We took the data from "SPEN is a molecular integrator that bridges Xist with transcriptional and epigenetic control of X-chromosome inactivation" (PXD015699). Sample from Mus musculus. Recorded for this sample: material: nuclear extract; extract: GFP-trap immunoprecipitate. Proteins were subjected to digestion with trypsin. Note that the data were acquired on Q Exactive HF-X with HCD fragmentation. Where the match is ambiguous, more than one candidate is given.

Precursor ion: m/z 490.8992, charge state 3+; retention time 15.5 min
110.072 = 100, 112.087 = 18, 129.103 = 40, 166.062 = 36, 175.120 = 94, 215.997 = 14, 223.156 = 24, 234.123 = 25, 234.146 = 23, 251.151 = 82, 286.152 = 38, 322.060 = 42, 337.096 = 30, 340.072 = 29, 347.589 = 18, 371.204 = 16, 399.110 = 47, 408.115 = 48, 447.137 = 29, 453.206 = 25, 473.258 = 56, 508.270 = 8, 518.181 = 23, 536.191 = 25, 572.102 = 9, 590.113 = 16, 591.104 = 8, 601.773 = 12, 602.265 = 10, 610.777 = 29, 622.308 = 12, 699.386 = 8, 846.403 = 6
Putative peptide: LHSSEASHNHHSK [secure]
Elemental formula: C60H91N23O21
Mass error: -0.1 ppm
Backbone bonds with an ion: 7 of 12
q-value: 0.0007
Taxon: Mus musculus
Precursor neutral mass: 1469.676 Da
Residues the ladder does not order: S3-A6, S7-H8, S12-K13
Peak annotations: 234.146 = y2 +SK | 371.204 = y3 +H | 508.270 = y4 +H | 622.308 = y5 +N | 846.403 = y7 +SH | 610.777 = y11(2+) | 453.206 = y12(3+) +H | 251.151 = b2 +LH | 129.103 = y1-H2O | 601.773 = y11-H2O(2+) | 602.265 = y11-NH3(2+) | 223.156 = a2 | 110.072 = imm(H)